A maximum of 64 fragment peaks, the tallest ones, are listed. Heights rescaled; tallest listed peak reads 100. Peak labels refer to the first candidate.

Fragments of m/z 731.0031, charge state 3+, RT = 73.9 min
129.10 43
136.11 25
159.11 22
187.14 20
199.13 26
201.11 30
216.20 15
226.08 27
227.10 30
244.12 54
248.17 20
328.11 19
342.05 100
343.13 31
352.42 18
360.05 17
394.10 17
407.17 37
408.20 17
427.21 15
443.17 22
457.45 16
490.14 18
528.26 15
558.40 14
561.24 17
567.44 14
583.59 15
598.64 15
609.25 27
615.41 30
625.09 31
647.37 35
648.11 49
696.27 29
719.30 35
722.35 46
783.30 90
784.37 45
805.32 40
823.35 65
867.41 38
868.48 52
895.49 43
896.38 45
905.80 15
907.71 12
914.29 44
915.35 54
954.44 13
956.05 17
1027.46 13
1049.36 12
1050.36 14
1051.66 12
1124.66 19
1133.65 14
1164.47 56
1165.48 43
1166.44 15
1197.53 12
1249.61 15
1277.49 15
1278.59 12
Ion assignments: 129.10 = y1-18, 136.11 = Imm-Y, 199.13 = b2-17, 216.20 = b2, 226.08 = y2-18, 227.10 = y2-17, 244.12 = y2, 407.17 = y3, 609.25 = b5, 625.09 = y5, 696.27 = y6, 722.35 = b6, 783.30 = y7, 784.37 = y7 M+1, 805.32 = b7-18, 823.35 = b7, 896.38 = y8-18, 914.29 = y8, 1027.46 = y9, 1049.36 = b9, 1164.47 = b10, 1165.48 = b10 M+1, 1277.49 = b11, 1278.59 = b11 M+1
Rank 1: SKYDDITPEDIMSAAM[Oxidation]YPK
Match probability: 99%
Modified residues: oxidation on M16
Elemental formula: C95H147N21O34S2
Calculated monoisotopic mass: 2189.9861 Da
Backbone bonds with an ion: 12 of 18
From protein: Pyruvate carboxylase (LOC108715122, A0A1L8GCZ4)
Location: 996-1014
Organism: Xenopus laevis
Residues the ladder does not order: S1-K2, Y3-D5, P8-E9, A15-M16, P18-K19

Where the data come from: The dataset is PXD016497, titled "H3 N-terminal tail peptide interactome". Sample origin: Xenopus laevis. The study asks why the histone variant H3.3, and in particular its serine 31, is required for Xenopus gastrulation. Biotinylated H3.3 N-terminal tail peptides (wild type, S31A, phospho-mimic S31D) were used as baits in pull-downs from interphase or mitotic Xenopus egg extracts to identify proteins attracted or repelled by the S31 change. Experimental condition: material: egg extract; extract: biotinylated H3.3 N-terminal tail peptide pull-down, streptavidin beads. enzyme=trypsin. The instrument was Orbitrap Fusion, and the fragmentation method was HCD. Fragment m/z values are accurate only to about 0.5.